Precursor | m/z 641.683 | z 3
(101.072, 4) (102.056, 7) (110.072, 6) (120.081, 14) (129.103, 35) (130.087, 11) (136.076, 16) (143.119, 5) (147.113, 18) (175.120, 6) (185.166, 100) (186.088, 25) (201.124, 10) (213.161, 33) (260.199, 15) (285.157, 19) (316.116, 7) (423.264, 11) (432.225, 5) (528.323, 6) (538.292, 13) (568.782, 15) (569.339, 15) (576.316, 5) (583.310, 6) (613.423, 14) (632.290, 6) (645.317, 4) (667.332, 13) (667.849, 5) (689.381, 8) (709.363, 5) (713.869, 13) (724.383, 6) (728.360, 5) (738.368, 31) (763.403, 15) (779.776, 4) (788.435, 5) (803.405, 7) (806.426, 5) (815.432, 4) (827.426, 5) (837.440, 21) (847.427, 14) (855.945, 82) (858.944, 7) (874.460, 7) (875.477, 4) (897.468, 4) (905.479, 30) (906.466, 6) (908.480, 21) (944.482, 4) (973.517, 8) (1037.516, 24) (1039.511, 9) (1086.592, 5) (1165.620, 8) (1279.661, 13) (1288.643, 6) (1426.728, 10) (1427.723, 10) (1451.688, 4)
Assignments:
mz,ion
185.166,a(2)
855.945,y(15)++
129.103,y(1)-H2O
213.161,b(2)
738.368,y(6)
905.479,y(16)++
186.088,internal GQ
1037.516,y(9)
837.440,y(7)
908.480,y(8)
285.157,internal VGQ
147.113,y(1)
136.076,immonium Y
260.199,y(2)
763.403,y(13)++
847.427,y(15)-NH3++
120.081,immonium F
713.869,y(12)++
667.332,y(5)
538.292,y(4)
1279.661,y(11)
423.264,y(3)
130.087,y(1)-NH3
1427.723,y(12) isotope
1426.728,y(12)
1165.620,y(10)
102.056,immonium E
316.116,internal AED
583.310,y(10)++
1086.592,b(10)
827.426,y(14)++
432.225,internal GQVF
101.072,immonium Q
Best hit: IVGQVFNKEAVAEDYIK
How sure: near certain, 99%
Modifications: none
Elemental formula: C88H139N21O27
Theoretical neutral mass: 1922.0149 Da
Bonds covered: 16 of 16
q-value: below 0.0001
Source protein: ABC transporter periplasmic binding domain protein (DEACI_0593, A0A8S0XV21)

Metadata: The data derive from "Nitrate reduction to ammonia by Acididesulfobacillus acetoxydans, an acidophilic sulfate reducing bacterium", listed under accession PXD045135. Organism: Acididesulfobacillus acetoxydans. Sample conditions: strain: DSM 29876; material: cells; medium: anoxic basal medium with glycerol and yeast extract; time: mid-exponential phase; treatment: nitrate as electron acceptor (20 mM nitrate). Digestion protease: trypsin. Instrument: Orbitrap Exploris 480, HCD.